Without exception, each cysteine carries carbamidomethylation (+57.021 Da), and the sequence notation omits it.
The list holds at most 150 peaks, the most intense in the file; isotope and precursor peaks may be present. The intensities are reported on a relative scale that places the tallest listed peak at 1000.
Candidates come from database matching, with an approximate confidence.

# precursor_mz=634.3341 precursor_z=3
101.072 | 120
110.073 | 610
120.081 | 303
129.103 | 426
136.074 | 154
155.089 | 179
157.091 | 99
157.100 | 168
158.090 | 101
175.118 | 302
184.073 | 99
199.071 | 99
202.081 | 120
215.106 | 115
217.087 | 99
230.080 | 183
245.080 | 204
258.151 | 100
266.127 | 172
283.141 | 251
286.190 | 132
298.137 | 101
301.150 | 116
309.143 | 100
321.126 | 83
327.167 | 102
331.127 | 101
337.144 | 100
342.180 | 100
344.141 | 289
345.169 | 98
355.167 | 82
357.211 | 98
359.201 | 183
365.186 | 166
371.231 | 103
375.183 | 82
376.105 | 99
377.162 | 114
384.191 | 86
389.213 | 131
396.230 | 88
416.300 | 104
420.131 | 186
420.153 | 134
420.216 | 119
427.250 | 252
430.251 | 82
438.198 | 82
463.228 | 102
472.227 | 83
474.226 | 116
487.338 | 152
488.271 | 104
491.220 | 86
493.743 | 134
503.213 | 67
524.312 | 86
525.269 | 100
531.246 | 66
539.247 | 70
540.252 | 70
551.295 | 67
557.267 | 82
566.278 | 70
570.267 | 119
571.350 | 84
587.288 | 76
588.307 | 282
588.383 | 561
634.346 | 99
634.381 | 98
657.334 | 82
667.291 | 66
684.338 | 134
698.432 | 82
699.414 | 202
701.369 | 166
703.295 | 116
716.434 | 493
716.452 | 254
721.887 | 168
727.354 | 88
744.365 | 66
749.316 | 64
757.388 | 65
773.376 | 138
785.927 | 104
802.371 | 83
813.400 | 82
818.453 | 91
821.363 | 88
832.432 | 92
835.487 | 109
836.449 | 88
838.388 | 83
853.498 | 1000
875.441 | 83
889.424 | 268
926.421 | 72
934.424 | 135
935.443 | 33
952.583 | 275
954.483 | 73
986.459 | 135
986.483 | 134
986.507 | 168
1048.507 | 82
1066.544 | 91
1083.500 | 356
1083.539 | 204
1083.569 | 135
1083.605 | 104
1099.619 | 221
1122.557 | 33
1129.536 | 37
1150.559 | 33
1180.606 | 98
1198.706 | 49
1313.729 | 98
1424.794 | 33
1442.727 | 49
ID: NDTKEDVFVHQTAIKR
ID confidence: 99%
Calculated mass: 1899.9803 Da; Precursor mass error: +0.1 ppm; Explained intensity: 39%; Bond coverage: 13 of 15; Observed mass: 1899.980 Da
Marked peaks: 101.072 immonium Q, 110.073 immonium H, 120.081 immonium F, 158.090 y1-NH3+, 175.118 y1+, 202.081 a2+, 230.080 b2+, 283.141 QTA-H2O internal, 286.190 y2-NH3+, 301.150 QTA internal, 331.127 b3+, 416.300 y3+, 427.250 y7++, 487.338 y4+, 571.350 y5-NH3+, 588.383 y5+, 698.432 y6-H2O+, 699.414 y6-NH3+, 703.295 b6+, 716.434 y6+, 721.887 y12++, 785.927 y13++, 802.371 b7+, 835.487 y7-H2O+, 836.449 y14++, 853.498 y7+, 952.583 y8+, 1048.507 b9+, 1099.619 y9+, 1198.706 y10+, 1313.729 y11+

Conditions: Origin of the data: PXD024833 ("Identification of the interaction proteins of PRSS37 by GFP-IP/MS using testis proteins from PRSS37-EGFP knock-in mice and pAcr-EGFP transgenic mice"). The analysed material came from Mus musculus. Experimental condition: material: testis; genotype: PRSS37-EGFP knock-in heterozygous; extract: anti-GFP immunoprecipitation. Proteins were proteolysed with trypsin. The experiment used TripleTOF 5600 as its mass spectrometer.